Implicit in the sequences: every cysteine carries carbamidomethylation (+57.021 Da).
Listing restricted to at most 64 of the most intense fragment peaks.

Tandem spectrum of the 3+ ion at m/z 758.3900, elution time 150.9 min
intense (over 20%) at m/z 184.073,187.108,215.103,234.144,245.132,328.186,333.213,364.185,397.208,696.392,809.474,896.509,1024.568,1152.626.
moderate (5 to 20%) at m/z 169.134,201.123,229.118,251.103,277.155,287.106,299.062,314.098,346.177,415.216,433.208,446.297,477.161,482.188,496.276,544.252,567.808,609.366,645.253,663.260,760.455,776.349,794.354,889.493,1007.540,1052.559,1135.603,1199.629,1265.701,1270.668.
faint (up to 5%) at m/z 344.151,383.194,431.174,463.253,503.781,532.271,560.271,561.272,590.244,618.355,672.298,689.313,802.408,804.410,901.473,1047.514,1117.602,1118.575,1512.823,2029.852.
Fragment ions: [(234.144, "y2 +SK"), (333.213, "y3 +V"), (446.297, "y4 +L"), (609.366, "y5 +Y"), (696.392, "y6 +S"), (809.474, "y7 +I"), (896.509, "y8 +S"), (1024.568, "y9 +Q"), (1152.626, "y10 +Q"), (1265.701, "y11 +I"), (215.103, "b2 +DV"), (328.186, "b3 +I"), (415.216, "b4 +S"), (1007.540, "y9-NH3"), (503.781, "y9-H2O^2"), (1135.603, "y10-NH3"), (567.808, "y10-H2O^2"), (397.208, "b4-H2O"), (496.276, "b5-H2O"), (187.108, "a2"), (201.123, "internal IS"), (229.118, "internal VE"), (251.103, "internal SY"), (277.155, "internal YI"), (346.177, "internal SYI-H2O"), (364.185, "internal SYI"), (431.174, "internal SVED"), (463.253, "internal SYLV")]
Suggested sequence: DVISVEDSYIQQSISYLVSK [99%]
Modified residues: none; Explained intensity: 70%; Backbone bonds with an ion: 13 of 19; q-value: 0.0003; Neutral mass: 2272.148 Da; Order not fixed by the main ion series: D1-V2, V5-Y9, S19-K20

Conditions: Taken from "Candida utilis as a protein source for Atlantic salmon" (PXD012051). Organism(s): Salmo salar. Sample details: material: blood plasma. Digestion: trypsin. Recorded on Q Exactive.